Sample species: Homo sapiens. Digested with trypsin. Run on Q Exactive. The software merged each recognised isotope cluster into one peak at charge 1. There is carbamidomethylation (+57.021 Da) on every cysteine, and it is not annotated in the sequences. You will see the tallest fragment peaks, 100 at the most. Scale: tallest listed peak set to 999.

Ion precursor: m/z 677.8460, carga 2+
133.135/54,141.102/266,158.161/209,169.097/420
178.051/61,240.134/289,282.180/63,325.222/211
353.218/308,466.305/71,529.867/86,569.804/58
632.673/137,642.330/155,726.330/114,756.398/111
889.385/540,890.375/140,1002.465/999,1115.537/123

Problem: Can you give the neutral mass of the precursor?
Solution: Taking the proton mass 1.00728 off the m/z and then multiplying by 2 gives 1353.677 Da.

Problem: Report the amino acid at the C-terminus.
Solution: Arginine, R.

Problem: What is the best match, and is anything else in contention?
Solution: APAIIYDCYLR
Probability: 99%

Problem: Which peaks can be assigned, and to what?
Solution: 141.102: a2, 169.097: b2, 240.134: b3, 282.180: PAI internal, 325.222: a4, 353.218: b4, 466.305: b5, 642.330: y10++, 726.330: y5, 889.385: y6, 1002.465: y7, 1115.537: y8

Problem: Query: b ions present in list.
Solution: b2, b3, b4 and b5.

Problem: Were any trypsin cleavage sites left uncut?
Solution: Missed cleavages: none.

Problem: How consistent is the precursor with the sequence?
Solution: The computed m/z is 677.8448; the error is therefore +1.7 ppm.

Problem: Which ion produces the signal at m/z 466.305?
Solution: The ion b5 gives the peak at m/z 466.305; it corresponds to the first 5 residues (APAII), charge 1+.